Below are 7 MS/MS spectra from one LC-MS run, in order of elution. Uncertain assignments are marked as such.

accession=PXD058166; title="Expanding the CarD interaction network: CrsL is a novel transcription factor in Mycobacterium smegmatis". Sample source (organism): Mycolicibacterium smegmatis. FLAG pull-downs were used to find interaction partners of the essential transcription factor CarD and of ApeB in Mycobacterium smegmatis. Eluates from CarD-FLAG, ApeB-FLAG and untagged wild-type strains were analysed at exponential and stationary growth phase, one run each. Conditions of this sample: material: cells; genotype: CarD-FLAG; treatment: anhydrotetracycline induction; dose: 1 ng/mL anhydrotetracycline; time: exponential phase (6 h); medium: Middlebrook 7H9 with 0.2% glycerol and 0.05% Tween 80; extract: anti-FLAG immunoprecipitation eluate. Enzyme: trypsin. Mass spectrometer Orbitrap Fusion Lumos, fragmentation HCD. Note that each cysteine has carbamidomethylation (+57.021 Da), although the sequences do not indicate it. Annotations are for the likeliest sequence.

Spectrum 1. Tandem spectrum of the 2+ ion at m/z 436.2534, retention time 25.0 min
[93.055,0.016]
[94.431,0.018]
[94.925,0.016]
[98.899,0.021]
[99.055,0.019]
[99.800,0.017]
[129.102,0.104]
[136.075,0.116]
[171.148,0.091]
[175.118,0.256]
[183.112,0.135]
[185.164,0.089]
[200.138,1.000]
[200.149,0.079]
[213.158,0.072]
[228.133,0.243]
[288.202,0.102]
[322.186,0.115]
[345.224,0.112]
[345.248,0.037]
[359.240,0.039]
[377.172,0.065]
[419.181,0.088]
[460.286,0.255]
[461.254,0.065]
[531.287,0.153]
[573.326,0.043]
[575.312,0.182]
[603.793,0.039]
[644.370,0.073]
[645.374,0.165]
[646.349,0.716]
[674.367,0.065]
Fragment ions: none
What it could be: unassigned

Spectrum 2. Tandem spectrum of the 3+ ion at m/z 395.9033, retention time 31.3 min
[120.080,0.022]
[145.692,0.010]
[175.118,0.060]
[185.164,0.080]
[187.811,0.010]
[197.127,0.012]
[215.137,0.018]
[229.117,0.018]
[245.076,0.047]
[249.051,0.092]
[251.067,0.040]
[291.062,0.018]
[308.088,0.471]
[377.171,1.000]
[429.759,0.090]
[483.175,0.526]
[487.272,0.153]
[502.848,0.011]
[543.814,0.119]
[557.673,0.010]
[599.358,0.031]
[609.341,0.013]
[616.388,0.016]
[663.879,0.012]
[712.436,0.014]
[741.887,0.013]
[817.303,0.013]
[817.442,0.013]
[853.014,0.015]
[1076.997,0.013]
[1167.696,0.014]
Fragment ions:
m/z 175.118: y1
m/z 185.164: a2
m/z 429.759: y7^2+
m/z 487.272: y8^2+
m/z 599.358: y5-NH3
m/z 616.388: y5
m/z 712.436: y6-NH3
What it could be:
  LVDEIATRLR (confidence 90%)
Modified residues: none | Elemental formula: C51H92N16O16

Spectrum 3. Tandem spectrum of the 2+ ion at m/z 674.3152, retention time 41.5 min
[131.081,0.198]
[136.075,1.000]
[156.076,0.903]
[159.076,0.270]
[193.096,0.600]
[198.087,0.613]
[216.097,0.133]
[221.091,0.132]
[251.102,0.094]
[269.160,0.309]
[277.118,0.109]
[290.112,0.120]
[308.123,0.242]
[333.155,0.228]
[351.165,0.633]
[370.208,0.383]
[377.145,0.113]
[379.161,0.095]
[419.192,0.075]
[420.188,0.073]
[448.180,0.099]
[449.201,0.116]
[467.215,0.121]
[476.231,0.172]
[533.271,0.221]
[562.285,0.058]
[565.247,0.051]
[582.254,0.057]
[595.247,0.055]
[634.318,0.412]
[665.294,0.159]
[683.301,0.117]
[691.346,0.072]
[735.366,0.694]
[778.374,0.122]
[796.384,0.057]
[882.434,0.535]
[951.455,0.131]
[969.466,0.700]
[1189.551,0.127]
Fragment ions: none
What it could be: unassigned

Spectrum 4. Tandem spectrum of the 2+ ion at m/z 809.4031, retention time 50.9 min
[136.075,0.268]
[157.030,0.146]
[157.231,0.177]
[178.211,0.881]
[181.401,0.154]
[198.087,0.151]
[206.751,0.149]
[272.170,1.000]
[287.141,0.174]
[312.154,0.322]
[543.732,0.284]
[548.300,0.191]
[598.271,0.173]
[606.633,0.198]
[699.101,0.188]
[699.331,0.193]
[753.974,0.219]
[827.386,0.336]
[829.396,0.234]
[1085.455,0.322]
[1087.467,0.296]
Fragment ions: none
What it could be: not identified

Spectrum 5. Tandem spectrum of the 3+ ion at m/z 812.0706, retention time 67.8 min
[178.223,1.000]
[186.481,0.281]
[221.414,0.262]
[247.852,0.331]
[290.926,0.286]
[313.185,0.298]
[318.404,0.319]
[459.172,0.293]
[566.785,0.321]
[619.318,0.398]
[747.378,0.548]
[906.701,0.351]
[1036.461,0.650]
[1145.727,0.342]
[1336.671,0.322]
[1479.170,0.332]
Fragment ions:
m/z 313.185: internal GAAI
m/z 619.318: y5
m/z 747.378: y7
m/z 1036.461: y10
What it could be:
  ELQSLCLNVEVLSSDGAAIEMR (confidence 60%)

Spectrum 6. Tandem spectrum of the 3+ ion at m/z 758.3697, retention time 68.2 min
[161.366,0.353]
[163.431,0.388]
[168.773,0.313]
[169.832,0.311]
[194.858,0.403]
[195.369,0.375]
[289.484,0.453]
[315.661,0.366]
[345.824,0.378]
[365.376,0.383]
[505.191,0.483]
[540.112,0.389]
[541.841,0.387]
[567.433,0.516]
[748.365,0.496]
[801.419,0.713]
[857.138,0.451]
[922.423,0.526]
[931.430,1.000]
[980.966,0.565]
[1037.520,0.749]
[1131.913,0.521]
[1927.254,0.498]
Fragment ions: none
What it could be: no confident match

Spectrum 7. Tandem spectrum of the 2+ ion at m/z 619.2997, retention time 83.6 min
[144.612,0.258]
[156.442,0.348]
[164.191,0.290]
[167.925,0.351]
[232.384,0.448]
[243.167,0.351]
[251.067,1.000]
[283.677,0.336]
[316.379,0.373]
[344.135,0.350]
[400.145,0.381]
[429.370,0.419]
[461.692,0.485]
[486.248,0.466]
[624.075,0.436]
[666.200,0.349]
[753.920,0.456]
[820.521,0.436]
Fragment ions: none
What it could be: unassigned